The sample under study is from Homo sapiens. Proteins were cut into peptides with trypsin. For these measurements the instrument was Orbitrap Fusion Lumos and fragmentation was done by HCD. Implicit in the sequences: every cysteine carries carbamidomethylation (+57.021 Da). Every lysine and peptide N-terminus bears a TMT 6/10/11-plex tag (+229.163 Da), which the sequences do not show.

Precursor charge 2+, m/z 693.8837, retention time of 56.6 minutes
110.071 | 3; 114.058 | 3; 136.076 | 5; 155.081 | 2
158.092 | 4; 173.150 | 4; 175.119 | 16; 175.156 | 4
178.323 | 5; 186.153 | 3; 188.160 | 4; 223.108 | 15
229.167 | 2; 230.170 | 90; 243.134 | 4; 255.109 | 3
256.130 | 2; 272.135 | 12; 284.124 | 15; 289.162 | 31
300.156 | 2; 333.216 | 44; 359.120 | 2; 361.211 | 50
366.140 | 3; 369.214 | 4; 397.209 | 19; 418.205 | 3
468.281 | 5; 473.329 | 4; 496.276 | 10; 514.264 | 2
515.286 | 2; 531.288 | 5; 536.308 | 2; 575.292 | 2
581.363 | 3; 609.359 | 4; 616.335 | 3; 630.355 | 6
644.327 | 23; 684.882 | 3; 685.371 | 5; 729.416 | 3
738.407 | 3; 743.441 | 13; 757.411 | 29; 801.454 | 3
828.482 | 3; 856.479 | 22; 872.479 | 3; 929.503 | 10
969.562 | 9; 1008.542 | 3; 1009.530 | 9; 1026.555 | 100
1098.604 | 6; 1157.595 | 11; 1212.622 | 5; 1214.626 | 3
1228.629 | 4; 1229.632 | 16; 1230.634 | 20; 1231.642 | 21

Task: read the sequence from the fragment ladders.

The precursor's neutral mass is 1385.753 Da, given m/z 693.8837 and charge 2+.

y fragments, read from the C-terminus, starting with one water and one proton (19.018):
y1 175.119: +156.101 = R
y2 289.162: +114.043 = N
y3 418.205: +129.043 = E
y4 531.288: +113.083 = L/I
y5 630.355: +99.067 = V
y6 743.441: +113.086 = L/I
y7 872.479: +129.038 = E
y8 929.503: +57.024 = G
y9 1026.555: +97.052 = P
Going from the last y ion to the whole peptide (MH+): 360.21 = M with the terminal +229.16

Beginning at a proton (1.007), read the b ions from the N-terminus:
b1 361.211: +360.204 = M with the terminal +229.16
b3 515.286: +154.075 = a gap consistent with G + P
b4 644.327: +129.041 = E
b5 757.411: +113.084 = L/I
b6 856.479: +99.068 = V
b7 969.562: +113.083 = L/I
b8 1098.604: +129.042 = E
Delta (MH+ - H2O - last b): 270.15 = a gap consistent with N + R

The spectrum is assigned to MPGELVLENR, calculated mass 1385.754 Da. The steps do not tell L from I, so the letters chosen there are not shown by the ladders.

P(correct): 0.99
Peak annotations: 175.12 is y1+ | 289.16 is y2+ | 418.21 is y3+ | 531.29 is y4+ | 630.36 is y5+ | 743.44 is y6+ | 872.48 is y7+ | 929.50 is y8+ | 1026.56 is y9+ | 361.21 is b1+ | 515.29 is b3+ | 644.33 is b4+ | 757.41 is b5+ | 856.48 is b6+ | 969.56 is b7+ | 1098.60 is b8+ | 158.09 is y1-NH3+ | 272.14 is y2-NH3+ | 514.26 is y4-NH3+ | 1008.54 is y9-H2O+ | 1009.53 is y9-NH3+ | 333.22 is a1+ | 616.34 is a4+ | 729.42 is a5+ | 828.48 is a6+ | 684.88 is p-H2O++ | 685.37 is p-NH3++ | 155.08 is int. PG | 243.13 is int. EL | 284.12 is int. PGE | 300.16 is int. GEL | 397.21 is int. PGEL | 496.28 is int. PGELV | 609.36 is int. PGELVL | 230.17 is tag ion